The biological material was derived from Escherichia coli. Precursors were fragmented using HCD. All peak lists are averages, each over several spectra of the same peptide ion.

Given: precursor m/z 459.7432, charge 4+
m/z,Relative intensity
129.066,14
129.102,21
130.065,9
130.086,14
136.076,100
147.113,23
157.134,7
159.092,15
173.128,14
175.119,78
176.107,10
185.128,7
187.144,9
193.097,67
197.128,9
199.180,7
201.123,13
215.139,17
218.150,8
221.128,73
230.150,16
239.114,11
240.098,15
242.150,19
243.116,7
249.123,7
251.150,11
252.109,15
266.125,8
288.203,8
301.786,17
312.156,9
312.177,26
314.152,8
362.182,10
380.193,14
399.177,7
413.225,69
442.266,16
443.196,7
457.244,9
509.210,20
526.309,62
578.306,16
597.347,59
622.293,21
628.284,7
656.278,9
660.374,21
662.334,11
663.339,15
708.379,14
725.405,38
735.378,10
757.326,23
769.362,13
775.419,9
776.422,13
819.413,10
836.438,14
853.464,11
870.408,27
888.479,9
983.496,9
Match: TFNHQELLQQALTHR (0.99)
PTMs: none
Calculated monoisotopic mass: 1834.9438 Da
Explained intensity: 52%
Bond coverage: 11 of 14
Organism: Escherichia coli
Stretches of unproven order: T1-F2, N3-Q5
Identified fragments: internal AL-CO (157.134) | y1 (175.119) | y4+++ (176.107) | internal AL (185.128) | internal LT-CO (187.144) | internal LT-H2O (197.128) | internal LT (215.139) | a2 (221.128) | internal TH (239.114) | internal LQ (242.150) | b2 (249.123) | internal NH (252.109) | internal HQ (266.125) | y2 (312.177) | internal FNH (399.177) | y3 (413.225) | internal NHQE (509.210) | y4 (526.309) | y5 (597.347) | b5 (628.284) | y6-NH3 (708.379) | y6 (725.405) | b6 (757.326) | y7-NH3 (836.438) | y7 (853.464) | b7 (870.408) | b8 (983.496)